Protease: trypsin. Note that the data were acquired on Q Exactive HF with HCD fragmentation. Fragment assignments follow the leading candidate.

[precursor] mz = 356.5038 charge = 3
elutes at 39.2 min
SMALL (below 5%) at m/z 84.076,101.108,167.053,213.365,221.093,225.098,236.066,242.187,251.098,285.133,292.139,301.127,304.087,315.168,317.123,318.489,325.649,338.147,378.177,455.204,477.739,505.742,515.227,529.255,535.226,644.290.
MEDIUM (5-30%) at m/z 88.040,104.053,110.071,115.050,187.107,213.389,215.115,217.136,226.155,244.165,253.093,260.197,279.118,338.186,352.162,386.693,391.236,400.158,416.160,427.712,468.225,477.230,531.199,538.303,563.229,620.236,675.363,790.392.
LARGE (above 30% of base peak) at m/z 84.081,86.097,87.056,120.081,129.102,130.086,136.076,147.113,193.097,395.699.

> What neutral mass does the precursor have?
Take the m/z, subtract 1.00728, multiply what remains by 3, and you get 1066.490 Da.

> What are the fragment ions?
imm(Y) = 136.076 | y_1-H2O+ = 129.102 | imm(F) = 120.081 | imm(K-NH3) = 84.081 | y_1+ = 147.113 | a_2+ = 87.056 | internal GY-CO = 193.097 | y_6++ = 395.699 | y_1-NH3+ = 130.086 | imm(L/I) = 86.097 | b_2+ = 115.050 | imm(M) = 104.053 | y_2+ = 260.197 | imm(H) = 110.071 | y_5++ = 338.186 | internal DH = 253.093 | y_4+ = 538.303 | internal DHF = 400.158 | y_3+ = 391.236 | internal DHFM = 531.199 | y_5+ = 675.363 | imm(D) = 88.040 | y_6-H2O++ = 386.693 | y_7++ = 477.230 | y_6+ = 790.392 | internal FM = 279.118 | y_7-H2O++ = 468.225 | internal HF = 285.133 | y_8++ = 505.742 | y_7+++ = 318.489 | y_2-H2O+ = 242.187 | internal DH-CO = 225.098 | internal HFML = 529.255 | imm(K) = 101.108 | internal GY = 221.093

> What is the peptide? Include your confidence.
GGYDHFMLK
Certainty: 99%